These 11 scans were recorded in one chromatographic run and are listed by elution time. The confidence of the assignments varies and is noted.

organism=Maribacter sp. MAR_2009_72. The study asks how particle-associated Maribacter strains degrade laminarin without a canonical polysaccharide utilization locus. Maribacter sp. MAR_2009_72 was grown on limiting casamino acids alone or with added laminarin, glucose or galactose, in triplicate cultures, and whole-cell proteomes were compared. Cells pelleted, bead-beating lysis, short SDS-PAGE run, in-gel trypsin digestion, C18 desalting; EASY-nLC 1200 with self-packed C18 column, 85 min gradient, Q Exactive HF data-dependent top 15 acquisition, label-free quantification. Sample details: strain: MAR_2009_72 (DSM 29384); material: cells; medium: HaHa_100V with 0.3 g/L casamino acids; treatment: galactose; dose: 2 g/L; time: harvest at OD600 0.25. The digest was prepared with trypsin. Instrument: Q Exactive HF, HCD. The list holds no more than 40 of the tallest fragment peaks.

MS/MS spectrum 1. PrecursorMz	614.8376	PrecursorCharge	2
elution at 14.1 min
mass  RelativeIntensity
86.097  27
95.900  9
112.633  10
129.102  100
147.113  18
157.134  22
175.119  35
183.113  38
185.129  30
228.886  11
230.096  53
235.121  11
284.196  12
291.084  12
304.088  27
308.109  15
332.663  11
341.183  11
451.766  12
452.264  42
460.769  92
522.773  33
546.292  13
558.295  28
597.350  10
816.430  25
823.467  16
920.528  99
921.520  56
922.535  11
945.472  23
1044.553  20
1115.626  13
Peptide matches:
- LAVENRPNTSK (95%)
Precursor error: +2.8 ppm
Marked peaks:
y1-H2O	129.102
y9²⁺	522.773
b2	185.129
y10²⁺	558.295
imm. L/I	86.097
y7	816.430
y8	945.472
a2	157.134
y9	1044.553
y1	147.113
y5	546.292
b3	284.196

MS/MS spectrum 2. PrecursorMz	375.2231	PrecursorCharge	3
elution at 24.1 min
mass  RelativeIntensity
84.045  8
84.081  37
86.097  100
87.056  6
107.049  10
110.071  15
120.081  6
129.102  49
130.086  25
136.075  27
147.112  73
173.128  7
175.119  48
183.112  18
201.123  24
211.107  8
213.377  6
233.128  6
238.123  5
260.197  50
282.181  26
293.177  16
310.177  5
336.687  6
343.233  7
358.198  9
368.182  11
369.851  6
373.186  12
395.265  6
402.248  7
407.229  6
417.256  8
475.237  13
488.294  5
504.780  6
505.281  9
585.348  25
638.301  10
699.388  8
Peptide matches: unknown

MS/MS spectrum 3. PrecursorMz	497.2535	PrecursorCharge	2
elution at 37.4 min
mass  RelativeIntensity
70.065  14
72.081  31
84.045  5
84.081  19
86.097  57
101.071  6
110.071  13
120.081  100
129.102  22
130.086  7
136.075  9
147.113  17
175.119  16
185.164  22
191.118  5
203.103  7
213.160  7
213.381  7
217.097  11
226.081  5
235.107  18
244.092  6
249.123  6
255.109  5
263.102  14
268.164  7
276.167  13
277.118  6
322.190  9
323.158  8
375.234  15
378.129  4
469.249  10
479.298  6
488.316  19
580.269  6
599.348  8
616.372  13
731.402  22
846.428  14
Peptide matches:
- FEVLSENR (30%)
Marked peaks:
imm. F	120.081
imm. L/I	86.097
imm. V	72.081
y1	175.119
y7	846.428
a2	249.123
b2	277.118
imm. E-H2O	84.045

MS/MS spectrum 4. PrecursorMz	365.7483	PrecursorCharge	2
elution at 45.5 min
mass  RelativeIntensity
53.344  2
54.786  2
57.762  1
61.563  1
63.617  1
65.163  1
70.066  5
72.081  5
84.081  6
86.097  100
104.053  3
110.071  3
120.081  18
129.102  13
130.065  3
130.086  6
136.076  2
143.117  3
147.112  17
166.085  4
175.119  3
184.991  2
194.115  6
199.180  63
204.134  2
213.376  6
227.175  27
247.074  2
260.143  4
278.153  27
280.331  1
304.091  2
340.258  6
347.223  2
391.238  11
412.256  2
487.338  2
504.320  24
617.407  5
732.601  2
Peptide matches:
- ILKTAGK (30%)
Marked peaks:
imm. L/I	86.097
a2	199.180
b2	227.175
y5	504.320
y1	147.112
y1-H2O	129.102
y1-NH3	130.086
imm. K-NH3	84.081
y6	617.407
y2	204.134

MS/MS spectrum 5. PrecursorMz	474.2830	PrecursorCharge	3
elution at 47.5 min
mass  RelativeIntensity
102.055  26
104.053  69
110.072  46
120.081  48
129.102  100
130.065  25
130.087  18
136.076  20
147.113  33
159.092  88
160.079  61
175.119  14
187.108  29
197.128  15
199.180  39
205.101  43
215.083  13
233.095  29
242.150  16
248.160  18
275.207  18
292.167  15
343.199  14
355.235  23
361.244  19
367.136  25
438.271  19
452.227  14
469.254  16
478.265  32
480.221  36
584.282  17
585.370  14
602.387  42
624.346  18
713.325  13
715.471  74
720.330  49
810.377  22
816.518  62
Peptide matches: no reliable match

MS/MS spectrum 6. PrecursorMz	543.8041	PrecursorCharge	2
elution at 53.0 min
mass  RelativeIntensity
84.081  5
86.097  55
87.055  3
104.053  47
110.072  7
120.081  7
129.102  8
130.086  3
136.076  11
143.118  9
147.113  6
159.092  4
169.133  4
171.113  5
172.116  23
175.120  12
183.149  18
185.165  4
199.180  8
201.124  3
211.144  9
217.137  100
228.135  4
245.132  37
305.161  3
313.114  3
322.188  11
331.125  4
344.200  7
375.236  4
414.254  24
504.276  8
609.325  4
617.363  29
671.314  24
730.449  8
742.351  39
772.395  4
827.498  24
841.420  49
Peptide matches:
- AGMPIIESLR (95%)
Precursor error: +3.1 ppm
Marked peaks:
imm. L/I	86.097
imm. M	104.053
y5	617.363
y7	827.498
y7²⁺	414.254
y1	175.120
y4	504.276
y6	730.449
y3	375.236
Likely co-fragmented peptide: MIVAGYEFR/2 at m/z 543.28, with b2 245.132, y2 322.188, b3 344.200, y5 671.314, y6 742.351, y7 841.420

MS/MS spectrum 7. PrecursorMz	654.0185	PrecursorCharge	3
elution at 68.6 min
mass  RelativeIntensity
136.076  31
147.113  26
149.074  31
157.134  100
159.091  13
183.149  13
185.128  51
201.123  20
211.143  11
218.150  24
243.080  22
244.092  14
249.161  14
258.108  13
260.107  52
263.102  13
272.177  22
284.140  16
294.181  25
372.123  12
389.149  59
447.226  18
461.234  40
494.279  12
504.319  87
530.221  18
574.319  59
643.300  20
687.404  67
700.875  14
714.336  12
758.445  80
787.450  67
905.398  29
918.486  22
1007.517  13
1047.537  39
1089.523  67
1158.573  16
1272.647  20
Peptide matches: no confident match

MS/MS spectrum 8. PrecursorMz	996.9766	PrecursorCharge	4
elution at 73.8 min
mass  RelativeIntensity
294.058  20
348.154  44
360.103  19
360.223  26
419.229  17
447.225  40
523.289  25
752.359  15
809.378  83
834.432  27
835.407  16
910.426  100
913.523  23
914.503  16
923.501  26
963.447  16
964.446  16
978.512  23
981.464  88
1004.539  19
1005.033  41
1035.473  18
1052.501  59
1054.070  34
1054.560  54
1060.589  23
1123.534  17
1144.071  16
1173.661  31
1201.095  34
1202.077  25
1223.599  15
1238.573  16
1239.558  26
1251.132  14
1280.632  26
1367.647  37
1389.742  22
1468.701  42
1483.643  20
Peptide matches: not identified

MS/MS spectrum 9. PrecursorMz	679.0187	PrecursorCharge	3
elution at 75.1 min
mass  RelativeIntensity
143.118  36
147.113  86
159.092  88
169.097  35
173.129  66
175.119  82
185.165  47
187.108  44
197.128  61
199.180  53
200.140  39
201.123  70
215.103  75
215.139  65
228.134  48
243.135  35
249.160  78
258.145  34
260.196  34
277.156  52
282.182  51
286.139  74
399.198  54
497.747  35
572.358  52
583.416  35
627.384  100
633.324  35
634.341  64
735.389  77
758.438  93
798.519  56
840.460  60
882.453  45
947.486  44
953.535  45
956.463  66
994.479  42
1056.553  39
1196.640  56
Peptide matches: not identified

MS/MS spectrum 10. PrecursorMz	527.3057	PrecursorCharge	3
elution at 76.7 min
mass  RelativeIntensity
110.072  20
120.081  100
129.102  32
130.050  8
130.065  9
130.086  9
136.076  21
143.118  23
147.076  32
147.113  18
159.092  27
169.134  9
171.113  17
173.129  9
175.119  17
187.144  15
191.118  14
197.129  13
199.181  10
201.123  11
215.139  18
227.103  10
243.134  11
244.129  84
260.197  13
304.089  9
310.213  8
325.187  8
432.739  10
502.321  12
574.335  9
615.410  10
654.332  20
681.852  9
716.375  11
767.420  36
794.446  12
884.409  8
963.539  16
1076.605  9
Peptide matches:
- LAFHANIPVLFLPQ (99%)
Precursor error: +1.9 ppm
Marked peaks:
imm. F	120.081
y2	244.129
b7	767.420
y1	147.076
imm. H	110.072
b6	654.332
b9	963.539
internal PV	197.129
b8²⁺	432.739
y2-NH3	227.103
internal PV-CO	169.134
internal IPV	310.213
internal NIP	325.187
y1-NH3	130.050

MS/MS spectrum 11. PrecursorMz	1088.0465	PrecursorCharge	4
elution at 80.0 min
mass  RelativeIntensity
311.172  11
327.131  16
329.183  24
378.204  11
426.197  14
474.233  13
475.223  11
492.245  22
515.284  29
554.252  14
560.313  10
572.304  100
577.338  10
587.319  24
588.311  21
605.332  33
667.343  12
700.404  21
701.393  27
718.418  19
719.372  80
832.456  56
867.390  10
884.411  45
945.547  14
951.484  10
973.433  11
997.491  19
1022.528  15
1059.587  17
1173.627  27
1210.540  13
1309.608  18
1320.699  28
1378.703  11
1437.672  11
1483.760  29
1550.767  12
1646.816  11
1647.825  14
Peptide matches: unknown